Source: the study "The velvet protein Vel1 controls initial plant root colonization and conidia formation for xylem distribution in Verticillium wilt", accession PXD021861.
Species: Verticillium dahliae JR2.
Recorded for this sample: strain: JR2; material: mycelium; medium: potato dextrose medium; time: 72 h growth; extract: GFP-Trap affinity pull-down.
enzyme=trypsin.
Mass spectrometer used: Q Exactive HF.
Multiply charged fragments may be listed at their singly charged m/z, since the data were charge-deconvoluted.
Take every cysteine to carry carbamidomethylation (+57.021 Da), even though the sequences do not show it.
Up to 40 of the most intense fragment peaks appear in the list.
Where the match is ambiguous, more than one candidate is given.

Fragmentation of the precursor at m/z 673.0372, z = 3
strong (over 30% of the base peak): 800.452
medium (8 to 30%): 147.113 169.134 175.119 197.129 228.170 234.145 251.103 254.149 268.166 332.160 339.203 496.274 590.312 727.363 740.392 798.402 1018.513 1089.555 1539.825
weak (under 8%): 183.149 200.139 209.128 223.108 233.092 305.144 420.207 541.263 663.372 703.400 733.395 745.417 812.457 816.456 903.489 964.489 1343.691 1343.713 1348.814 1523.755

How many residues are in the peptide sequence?
20 amino acid residues.

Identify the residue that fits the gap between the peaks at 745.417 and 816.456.
The difference is 71.039, which corresponds to alanine (A), residue mass 71.037.

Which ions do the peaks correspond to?
147.11 [y1 +K] | 234.15 [y2 +S] | 420.21 [y4 +DA] | 590.31 [y6 +GL] | 703.40 [y7 +L] | 800.45 [y8 +P] | 1343.71 [y14] | 1539.83 [y16 +PV] | 251.10 [b2 +YS] | 745.42 [b7] | 816.46 [b8 +A] | 903.49 [b9 +S] | 1018.51 [b10 +D] | 1089.56 [b11 +A] | 233.09 [b2-H2O] | 332.16 [b3-H2O] | 223.11 [a2] | 169.13 [internal PV-CO] | 197.13 [internal PV] | 200.14 [internal AK] | 228.17 [internal VK] | 268.17 [internal PVA] | 339.20 [internal PVAA] | 496.27 [internal PLGLD] | 541.26 [internal PVAASD]

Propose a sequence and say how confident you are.
YSVKPVAASDAKPLGLDASK (0.99)

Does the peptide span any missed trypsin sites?
It has none.

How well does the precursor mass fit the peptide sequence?
Theory gives m/z 673.0370; the error is then +0.3 ppm.

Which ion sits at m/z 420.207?
m/z 420.207 corresponds to y4, i.e. the last 4 residues (DASK), charge 1+.